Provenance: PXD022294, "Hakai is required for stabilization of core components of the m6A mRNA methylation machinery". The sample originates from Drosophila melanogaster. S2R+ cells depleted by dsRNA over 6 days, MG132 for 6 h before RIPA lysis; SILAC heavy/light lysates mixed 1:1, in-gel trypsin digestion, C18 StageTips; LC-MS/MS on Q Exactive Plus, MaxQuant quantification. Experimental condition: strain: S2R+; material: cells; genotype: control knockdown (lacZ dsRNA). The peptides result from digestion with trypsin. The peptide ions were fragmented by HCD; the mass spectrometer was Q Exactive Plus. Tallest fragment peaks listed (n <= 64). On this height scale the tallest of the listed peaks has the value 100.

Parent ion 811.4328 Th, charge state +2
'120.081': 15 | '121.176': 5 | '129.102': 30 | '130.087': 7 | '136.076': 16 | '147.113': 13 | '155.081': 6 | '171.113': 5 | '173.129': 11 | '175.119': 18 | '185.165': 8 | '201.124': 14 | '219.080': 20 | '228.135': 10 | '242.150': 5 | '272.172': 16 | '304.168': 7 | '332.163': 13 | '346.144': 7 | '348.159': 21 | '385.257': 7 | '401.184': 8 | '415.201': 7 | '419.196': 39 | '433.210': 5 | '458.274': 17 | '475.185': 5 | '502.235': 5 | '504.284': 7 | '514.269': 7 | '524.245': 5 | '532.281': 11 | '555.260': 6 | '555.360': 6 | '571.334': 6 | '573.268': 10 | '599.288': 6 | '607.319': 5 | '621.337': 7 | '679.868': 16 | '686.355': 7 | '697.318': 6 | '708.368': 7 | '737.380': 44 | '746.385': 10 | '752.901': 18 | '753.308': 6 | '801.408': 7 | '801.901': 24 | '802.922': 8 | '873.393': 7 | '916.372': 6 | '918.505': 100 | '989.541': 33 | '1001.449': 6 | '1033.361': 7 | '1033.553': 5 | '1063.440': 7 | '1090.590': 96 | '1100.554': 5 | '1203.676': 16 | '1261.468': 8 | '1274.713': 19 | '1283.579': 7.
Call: TVM[+15.9949]AITAPLSYPVSR - firm
Modified residues: oxidation on M3
Calculated mass: 1620.8545 Da
Matched intensity: 56%
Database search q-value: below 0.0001
Taxon: Drosophila melanogaster
Neutral mass: 1620.851 Da
Peak annotations:
m/z 136.076: imm Y
m/z 173.129: a2
m/z 175.119: y1
m/z 201.124: b2
m/z 219.080: internal M[+15.9949]A
m/z 332.163: internal M[+15.9949]AI
m/z 348.159: b3
m/z 401.184: b4-H2O
m/z 419.196: b4
m/z 433.210: internal M[+15.9949]AIT
m/z 458.274: y4
m/z 504.284: a5
m/z 514.269: b5-H2O
m/z 532.281: b5
m/z 621.337: y5
m/z 686.355: b7-H2O
m/z 708.368: y6
m/z 802.922: prec-NH3²⁺
m/z 918.505: y8
m/z 989.541: y9
m/z 1090.590: y10
m/z 1203.676: y11
m/z 1274.713: y12